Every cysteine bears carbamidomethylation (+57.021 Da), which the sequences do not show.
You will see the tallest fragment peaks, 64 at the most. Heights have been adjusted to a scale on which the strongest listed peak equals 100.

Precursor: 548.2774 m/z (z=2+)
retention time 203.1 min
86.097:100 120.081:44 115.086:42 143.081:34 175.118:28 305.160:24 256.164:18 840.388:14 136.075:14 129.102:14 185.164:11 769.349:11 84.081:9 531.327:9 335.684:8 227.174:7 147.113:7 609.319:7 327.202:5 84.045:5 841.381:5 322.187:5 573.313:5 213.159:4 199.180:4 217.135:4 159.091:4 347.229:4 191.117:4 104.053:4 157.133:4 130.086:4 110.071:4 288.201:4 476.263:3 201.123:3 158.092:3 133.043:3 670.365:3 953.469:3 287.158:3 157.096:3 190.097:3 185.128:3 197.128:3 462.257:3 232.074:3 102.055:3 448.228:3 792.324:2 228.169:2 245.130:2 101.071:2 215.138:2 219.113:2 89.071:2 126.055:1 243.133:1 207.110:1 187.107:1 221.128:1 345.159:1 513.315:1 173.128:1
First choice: (carb)-VIACFDSLK
Match probability: 99%
Mods: carbamylation on the N-terminus
Calculated monoisotopic mass: 1094.5430 Da
Precursor error: -2.5 ppm
Share of listed intensity explained: 63%
Cleavages seen: 7 of 8
Neutral mass: 1094.540 Da
Order not fixed by the main ion series: S7-L8
Peak identities:
mz,ion
147.11,y1
347.23,y3
462.26,y4
609.32,y5
769.35,y6
840.39,y7
953.47,y8
143.08,b1
256.16,b2
327.20,b3
129.10,y1-H2O
130.09,y1-NH3
115.09,a1
228.17,a2
157.13,internal IA-CO
173.13,internal SL-CO
185.13,internal IA
201.12,internal SL
232.07,internal AC
345.16,internal IAC
84.08,Imm-K-NH3
86.10,Imm-L/I
120.08,Imm-F
133.04,Imm-C(cam)

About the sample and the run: Sampled organism(s): Homo sapiens. Experimental condition: material: glioblastoma cell line cells. The method of fragmentation was HCD.